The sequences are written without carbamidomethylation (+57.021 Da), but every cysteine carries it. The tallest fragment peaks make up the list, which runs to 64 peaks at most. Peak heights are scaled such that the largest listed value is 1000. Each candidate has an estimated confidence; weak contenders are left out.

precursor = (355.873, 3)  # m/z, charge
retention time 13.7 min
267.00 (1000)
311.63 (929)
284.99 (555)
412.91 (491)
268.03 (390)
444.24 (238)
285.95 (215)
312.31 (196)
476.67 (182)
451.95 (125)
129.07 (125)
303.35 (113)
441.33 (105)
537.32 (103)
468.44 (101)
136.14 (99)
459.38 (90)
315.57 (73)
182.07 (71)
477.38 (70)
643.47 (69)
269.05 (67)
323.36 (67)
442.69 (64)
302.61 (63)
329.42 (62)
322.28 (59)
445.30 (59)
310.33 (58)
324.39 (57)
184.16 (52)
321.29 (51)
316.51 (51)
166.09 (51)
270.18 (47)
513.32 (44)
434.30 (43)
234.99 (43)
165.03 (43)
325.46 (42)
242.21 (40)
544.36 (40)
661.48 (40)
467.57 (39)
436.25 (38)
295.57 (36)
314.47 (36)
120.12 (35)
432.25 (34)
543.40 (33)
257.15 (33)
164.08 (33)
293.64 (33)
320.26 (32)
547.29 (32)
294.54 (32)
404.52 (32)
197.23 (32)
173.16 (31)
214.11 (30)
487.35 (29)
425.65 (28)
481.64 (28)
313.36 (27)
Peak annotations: [(182.07, "y1 +Y"), (311.63, "y5 2+"), (412.91, "y7 2+ +SD"), (476.67, "y8 2+ +K"), (242.21, "b2 +LK"), (444.24, "b4 +SD"), (136.14, "immonium Y"), (445.30, "b4 isotope")]
Candidate peptides:
1) LKSDGRVKY	99%
Modified residues: none
Monoisotopic mass: 1064.5978 Da
Explained intensity: 29%
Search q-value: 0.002
From protein: Apolipoprotein B-100 (APOB, P04114)
Location: 1279-1287

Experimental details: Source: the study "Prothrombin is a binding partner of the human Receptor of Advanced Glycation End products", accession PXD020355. The sample originates from Homo sapiens. The study searched for new binding partners of the receptor for advanced glycation end products (RAGE) in human plasma. It used pull-down assays with the RAGE ectodomain, separated the bound proteins by SDS-PAGE, and identified excised gel bands by LC-MS/MS. Each run is one gel spot or band from a pull-down experiment. Conditions of this sample: material: plasma; extract: pull-down eluate, SDS-PAGE gel band, trypsin and chymotrypsin in-gel digest; fraction: gel spot 35. Proteins were subjected to digestion with chymotrypsin. The mass spectrometer used was LTQ Orbitrap, with CID as the fragmentation method. Fragments were measured at unit resolution, so match them within 0.5 m/z.